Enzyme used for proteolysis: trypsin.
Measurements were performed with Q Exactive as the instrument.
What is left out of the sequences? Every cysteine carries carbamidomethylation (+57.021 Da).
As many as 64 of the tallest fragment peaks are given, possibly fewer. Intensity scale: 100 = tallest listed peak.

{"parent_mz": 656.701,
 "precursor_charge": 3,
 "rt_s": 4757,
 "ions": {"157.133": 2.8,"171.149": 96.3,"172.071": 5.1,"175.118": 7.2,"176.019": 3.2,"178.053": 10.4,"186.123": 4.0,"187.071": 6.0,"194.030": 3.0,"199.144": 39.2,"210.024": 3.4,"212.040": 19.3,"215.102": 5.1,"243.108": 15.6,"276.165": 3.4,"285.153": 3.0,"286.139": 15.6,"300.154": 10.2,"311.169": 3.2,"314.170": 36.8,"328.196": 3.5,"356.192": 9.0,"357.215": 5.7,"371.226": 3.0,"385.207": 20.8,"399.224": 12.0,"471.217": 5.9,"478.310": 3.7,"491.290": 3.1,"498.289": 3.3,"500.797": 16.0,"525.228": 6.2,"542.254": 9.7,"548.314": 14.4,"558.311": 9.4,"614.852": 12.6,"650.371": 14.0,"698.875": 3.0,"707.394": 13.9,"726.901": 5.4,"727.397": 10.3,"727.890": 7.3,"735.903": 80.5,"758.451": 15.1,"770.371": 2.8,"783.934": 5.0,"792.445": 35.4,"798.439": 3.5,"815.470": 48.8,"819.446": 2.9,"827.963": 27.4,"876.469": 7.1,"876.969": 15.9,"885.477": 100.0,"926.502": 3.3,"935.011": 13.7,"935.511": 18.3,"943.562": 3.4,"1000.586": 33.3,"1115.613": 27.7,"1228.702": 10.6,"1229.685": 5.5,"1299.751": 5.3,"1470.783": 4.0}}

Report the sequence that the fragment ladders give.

Precursor at m/z 656.701 and 3+, hence neutral mass 1967.081 Da.

y ladder, read from the C-terminal end, beginning with water plus a proton (19.018):
y1 175.118: +156.100 = R
y2 276.165: +101.047 = T
y4 491.290: +215.125 = a mass that would fit K + S
y5 548.314: +57.024 = G
y7 758.451: +210.137 = a mass that would fit L/I + P
y8 815.470: +57.019 = G
y9 943.562: +128.092 = K
y10 1000.586: +57.024 = G
y11 1115.613: +115.027 = D
y12 1228.702: +113.089 = L/I
The whole peptide (MH+) lies 739.39 above the last y ion, matching a gap (residues unknown)

b ladder as read from the N-terminus, with a proton (1.007) as the base:
b2 199.144: +198.137 = a gap consistent with V + V
b3 314.170: +115.026 = D
b4 385.207: +71.037 = A
b5 498.289: +113.082 = L/I

Across the two ladders, b 498.289 to the complement of y 1228.702: 242.10 = a mass that would fit N + Q

Reading, N- to C-terminus: {198.137}DAL{242.10}LDGKG{210.137}G{215.125}TR (unresolved stretches are given as masses). Each L may be isoleucine.

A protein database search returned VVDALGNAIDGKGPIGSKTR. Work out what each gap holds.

Gap 198.137 -> VV (198.137)
Gap 242.10 -> GNA (242.102)
Gap 210.137 -> PI (210.137)
Gap 215.125 -> SK (215.127)
Peptide mass: 1967.080 Da (calculated).

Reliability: 99%
Peaks accounted for:
- a2, 171.149
- int. GN, 172.071
- y1, 175.118
- int. GK, 186.123
- int. DA, 187.071
- b2, 199.144
- int. VD, 215.102
- int. GNA, 243.108
- y2, 276.165
- int. LGN, 285.153
- int. VDA, 286.139
- int. DAL, 300.154
- b3, 314.170
- int. ALGN, 356.192
- a4, 357.215
- b4, 385.207
- int. VDAL, 399.224
- y4, 491.290
- b5, 498.289
- y10++, 500.797
- y5, 548.314
- y11++, 558.311
- y12++, 614.852
- y13++, 650.371
- y14-NH3++, 698.875
- y14++, 707.394
- y15-H2O++, 726.901
- y15-NH3++, 727.397
- y15++, 735.903
- y7, 758.451
- y16-NH3++, 783.934
- y16++, 792.445
- y8-NH3, 798.439
- y8, 815.470
- y17-NH3++, 819.446
- y17++, 827.963
- y18-H2O++, 876.469
- y18-NH3++, 876.969
- y18++, 885.477
- y19-NH3++, 926.502
- y19++, 935.011
- y19++ 13C, 935.511
- y9, 943.562
- y10, 1000.586
- y11, 1115.613
- y12, 1228.702